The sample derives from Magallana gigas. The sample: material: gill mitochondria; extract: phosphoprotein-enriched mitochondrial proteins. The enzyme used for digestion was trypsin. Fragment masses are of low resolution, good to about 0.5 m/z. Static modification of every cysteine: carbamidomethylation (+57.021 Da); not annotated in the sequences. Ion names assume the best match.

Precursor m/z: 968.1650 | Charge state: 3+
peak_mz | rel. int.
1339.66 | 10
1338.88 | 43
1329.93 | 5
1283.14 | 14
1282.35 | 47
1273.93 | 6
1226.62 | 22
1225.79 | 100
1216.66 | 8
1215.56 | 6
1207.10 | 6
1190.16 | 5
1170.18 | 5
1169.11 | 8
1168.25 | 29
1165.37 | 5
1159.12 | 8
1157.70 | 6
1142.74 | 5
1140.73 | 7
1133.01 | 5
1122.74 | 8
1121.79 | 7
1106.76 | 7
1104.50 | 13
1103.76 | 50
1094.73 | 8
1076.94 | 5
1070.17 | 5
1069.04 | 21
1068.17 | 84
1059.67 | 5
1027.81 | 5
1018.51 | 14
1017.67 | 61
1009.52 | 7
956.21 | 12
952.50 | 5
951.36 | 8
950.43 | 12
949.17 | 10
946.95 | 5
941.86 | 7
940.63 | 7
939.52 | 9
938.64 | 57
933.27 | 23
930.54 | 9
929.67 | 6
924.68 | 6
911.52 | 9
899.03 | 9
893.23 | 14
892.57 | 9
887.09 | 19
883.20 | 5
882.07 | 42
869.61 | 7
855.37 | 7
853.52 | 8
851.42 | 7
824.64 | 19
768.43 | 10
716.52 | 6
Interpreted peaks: 1225.79: y23 2+ | 1068.17: y20 2+ | 1017.67: y19 2+ | 938.64: y17 2+ | 1103.76: y21 2+ | 1282.35: y24 2+ | 1338.88: y25 2+ | 882.07: y16 2+ | 1168.25: y22 2+ | 824.64: y15 2+ | 768.43: b7 | 930.54: y8 | 1140.73: b11 | 869.61: b8 | 1215.56: y11 | 716.52: y13 2+
Proposed peptide: ILLLDEATSALDTDSESVVQEALDKAR (prob. 0.99)
Modifications: none; Theoretical neutral mass: 2901.4819 Da; Share of listed intensity explained: 58%; Bonds covered: 13 of 26; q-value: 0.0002; Measured neutral mass: 2901.473 Da; Order not shown by the fragments: S9-A10, T13-D14, S15-E16, S17-V19, Q20-R27